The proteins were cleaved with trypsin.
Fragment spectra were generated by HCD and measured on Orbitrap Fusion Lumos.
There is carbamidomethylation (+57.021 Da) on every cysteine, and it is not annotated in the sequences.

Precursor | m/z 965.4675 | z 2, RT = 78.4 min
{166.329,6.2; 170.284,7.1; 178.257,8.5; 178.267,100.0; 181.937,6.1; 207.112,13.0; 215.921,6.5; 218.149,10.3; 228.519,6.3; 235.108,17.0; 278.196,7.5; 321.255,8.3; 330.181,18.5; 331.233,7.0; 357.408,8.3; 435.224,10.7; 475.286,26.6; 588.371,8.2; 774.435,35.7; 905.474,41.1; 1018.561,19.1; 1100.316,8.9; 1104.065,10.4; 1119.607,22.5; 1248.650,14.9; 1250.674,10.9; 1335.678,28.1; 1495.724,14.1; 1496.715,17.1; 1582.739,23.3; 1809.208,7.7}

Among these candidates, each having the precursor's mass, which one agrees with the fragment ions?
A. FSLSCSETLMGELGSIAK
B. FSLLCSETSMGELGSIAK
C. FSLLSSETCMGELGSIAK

A
Number of matched b and y ions: 14 for A, 8 for B and 8 for C.

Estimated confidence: near certain, 99%
Peak identities: a2 207.112, y2 218.149, b2 235.108, b3-H2O 330.181, y3 331.233, b4 435.224, y5 475.286, y6 588.371, y8 774.435, y9 905.474, y10 1018.561, y11 1119.607, y12 1248.650, y13 1335.678, y14 1495.724, y14+i 1496.715, y15 1582.739